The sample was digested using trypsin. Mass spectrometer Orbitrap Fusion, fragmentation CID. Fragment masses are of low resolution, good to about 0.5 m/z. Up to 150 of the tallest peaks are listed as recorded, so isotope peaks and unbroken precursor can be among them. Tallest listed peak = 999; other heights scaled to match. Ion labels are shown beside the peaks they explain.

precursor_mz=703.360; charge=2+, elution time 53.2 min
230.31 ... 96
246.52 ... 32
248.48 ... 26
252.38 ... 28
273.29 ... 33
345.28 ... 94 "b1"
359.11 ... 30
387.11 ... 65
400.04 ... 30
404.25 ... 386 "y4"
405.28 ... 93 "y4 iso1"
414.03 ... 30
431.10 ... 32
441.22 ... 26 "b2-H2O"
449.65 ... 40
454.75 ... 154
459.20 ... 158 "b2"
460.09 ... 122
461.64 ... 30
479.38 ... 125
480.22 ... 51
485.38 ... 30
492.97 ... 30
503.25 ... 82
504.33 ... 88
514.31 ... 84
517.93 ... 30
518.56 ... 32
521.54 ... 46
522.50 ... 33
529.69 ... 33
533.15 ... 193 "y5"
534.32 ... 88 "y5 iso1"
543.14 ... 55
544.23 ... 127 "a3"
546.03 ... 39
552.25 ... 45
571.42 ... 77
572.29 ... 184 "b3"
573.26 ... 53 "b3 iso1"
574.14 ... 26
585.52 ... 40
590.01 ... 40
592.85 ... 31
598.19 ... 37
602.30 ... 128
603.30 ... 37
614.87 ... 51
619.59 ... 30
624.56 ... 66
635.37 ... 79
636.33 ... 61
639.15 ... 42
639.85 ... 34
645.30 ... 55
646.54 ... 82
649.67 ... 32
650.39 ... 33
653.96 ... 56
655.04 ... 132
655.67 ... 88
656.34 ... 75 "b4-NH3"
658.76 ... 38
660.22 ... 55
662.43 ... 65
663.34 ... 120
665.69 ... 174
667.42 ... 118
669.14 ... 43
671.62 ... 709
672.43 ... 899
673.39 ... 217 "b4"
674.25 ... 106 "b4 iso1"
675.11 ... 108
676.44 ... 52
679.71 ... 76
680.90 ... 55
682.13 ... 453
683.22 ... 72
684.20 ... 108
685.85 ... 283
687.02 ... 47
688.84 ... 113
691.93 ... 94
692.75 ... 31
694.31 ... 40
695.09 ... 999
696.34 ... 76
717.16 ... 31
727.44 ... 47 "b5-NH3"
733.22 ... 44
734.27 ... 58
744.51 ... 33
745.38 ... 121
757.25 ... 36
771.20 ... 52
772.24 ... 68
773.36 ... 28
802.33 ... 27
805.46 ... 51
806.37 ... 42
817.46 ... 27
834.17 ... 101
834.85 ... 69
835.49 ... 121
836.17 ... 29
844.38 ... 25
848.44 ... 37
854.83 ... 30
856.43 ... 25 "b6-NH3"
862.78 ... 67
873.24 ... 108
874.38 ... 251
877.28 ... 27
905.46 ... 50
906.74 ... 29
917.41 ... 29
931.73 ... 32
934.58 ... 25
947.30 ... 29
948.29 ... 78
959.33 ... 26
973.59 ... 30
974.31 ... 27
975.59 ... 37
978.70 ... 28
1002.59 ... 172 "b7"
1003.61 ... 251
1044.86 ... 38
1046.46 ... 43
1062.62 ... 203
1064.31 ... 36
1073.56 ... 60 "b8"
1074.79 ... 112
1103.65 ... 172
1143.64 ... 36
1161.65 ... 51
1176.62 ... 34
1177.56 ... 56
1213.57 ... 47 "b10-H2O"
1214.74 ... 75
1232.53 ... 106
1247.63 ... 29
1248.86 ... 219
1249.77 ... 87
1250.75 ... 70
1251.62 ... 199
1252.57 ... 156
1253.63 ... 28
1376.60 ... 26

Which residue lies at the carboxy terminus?
R = arginine.

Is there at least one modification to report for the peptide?
Yes, the peptide is modified: a TMT 6/10/11-plex tag on the N-terminus.

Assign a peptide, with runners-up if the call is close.
1) (tmt)-DNITAEEASAR (prob. 0.99)

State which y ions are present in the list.
y4 and y5.